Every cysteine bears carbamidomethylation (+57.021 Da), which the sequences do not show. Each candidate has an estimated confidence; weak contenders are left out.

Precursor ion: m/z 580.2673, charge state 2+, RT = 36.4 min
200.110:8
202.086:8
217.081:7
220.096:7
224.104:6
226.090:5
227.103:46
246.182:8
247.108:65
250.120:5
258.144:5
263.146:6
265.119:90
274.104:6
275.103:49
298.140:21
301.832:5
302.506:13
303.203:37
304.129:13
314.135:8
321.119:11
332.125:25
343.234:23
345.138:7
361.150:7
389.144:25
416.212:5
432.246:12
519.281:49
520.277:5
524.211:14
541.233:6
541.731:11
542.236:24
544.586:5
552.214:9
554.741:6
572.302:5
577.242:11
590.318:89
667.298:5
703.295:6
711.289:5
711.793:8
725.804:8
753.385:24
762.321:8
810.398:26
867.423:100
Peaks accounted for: y9 867.423 | a2 265.119 | y6 590.318 | b2-H2O 275.103 | y5 519.281 | y3 303.203 | y8 810.398 | b4-H2O 389.144 | b3-H2O 332.125 | y7 753.385 | y4 432.246 | b5-H2O 552.214 | y2 246.182 | int. SE 217.081 | int. SEG 274.104 | y6-H2O 572.302
Best match: EYGGYASEGVK
Certainty: confident
Modifications: none; Calculated monoisotopic mass: 1158.5193 Da; Precursor mass error: +0.6 ppm; Share of listed intensity explained: 59%; Bonds covered: 8 of 10; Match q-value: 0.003; Specificity: one end was not made by the enzyme; Residues the ladder does not order: E1-Y2, V10-K11

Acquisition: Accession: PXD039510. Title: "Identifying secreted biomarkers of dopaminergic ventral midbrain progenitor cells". The sample is from Homo sapiens. The peptides result from digestion with trypsin. These are HCD spectra.